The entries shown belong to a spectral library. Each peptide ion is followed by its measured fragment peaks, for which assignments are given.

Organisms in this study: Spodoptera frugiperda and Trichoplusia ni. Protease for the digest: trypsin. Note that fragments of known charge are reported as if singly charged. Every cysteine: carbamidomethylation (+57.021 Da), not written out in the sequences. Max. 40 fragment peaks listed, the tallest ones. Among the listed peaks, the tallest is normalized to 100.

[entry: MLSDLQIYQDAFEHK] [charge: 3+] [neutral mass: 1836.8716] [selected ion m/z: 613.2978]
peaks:
110.072; 26 (immonium H)
120.081; 17 (immonium F)
129.102; 11 (y1-H2O)
136.076; 51 (immonium Y)
147.113; 12 (y1)
156.077; 22
172.115; 51
173.129; 7 (LS-CO internal)
183.113; 7 (LS-H2O internal)
187.144; 42
201.123; 20 (LS internal)
203.066; 8 (SD internal)
215.139; 10
217.137; 100 (a2)
227.114; 9
229.118; 10 (DL internal)
242.150; 26 (LQ internal)
245.132; 15 (b2)
266.161; 17 (y2-H2O)
267.109; 7 (EH internal)
284.172; 31 (y2)
294.183; 9
298.140; 10 (LSD-H2O internal)
316.150; 29 (LSD internal)
333.177; 8
357.175; 7 (DLQ internal)
395.204; 8 (y3-H2O)
444.210; 15 (SDLQ internal)
447.191; 7 (b4)
557.297; 8
560.281; 13
571.263; 11
631.318; 15 (y5)
670.332; 16
746.346; 18 (y6)
857.379; 13 (y7-NH3)
874.406; 9 (y7)
1037.468; 36 (y8)
1150.551; 16 (y9)
1462.669; 8
Certainty: almost certain, 99%

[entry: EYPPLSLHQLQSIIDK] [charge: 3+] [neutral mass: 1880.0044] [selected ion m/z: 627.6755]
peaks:
110.072; 29 (immonium H)
120.081; 33
129.102; 38 (y1-H2O)
130.086; 23 (y1-NH3)
136.076; 66 (immonium Y)
147.113; 43 (y1)
173.129; 16 (LS-CO internal)
183.149; 20 (PL-CO internal)
199.181; 44 (II-CO internal)
201.123; 13 (LS internal)
211.144; 12 (PL internal)
215.139; 13
227.102; 13
227.175; 19 (II internal)
247.108; 45
262.140; 51 (y2)
265.118; 100 (a2)
283.145; 23
375.223; 34 (y3)
459.203; 26
507.790; 17
508.302; 12
575.343; 17 (y5)
645.372; 27 (PPLSLH internal)
703.397; 13 (y6)
773.432; 45
816.473; 22
886.518; 17
901.535; 14
986.545; 18
1004.554; 14
1030.578; 19
1081.598; 19 (y9)
1083.595; 57
1101.607; 32
1196.679; 17
1281.716; 18 (y11)
1474.835; 16 (y13-NH3)
1491.854; 65 (y13)
1588.904; 54 (y14)
Certainty: almost certain, 99%